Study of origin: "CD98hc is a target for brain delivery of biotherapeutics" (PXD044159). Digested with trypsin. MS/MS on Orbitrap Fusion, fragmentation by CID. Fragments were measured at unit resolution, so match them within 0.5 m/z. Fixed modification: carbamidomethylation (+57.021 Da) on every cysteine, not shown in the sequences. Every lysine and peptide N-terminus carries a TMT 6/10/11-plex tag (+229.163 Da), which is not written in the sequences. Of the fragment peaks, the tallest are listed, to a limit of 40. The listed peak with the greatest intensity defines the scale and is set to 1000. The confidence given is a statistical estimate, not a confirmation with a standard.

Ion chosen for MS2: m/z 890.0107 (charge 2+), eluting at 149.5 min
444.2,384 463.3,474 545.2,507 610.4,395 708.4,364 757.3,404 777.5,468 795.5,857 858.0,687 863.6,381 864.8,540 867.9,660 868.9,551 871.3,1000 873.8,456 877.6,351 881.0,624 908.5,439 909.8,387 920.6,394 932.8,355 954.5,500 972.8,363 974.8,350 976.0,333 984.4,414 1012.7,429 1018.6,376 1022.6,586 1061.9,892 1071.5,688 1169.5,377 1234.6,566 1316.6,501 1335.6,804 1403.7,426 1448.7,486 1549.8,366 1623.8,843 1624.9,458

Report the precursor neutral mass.
Evaluating 2 × (m/z − 1.00728) gives 1778.007 Da.

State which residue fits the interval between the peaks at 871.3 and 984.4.
Measured gap 113.1 versus residue mass 113.1: a match to leucine or isoleucine (L/I).

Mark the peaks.
ion	m/z
y(2)+	463.3
y(3)+	610.4
y(4)+	757.3
y(5)+	871.3
y(6)+	984.4
y(7)+	1071.5
y(8)+	1234.6
y(9)+	1335.6
y(10)+	1448.7
b(2)+	444.2
b(3)+	545.2
b(4)+	708.4
b(5)+	795.5
b(6)+	908.5
b(7)+	1022.6
b(8)+	1169.5
b(9)+	1316.6
b(10)+	1403.7
precursor-H2O++	881.0

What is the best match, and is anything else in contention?
TITYSINFFSK
Probability correct: 0.99
Close rivals: none

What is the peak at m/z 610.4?
The m/z 610.4 peak is y(3)+, meaning the last 3 residues (FSK), charge 1+.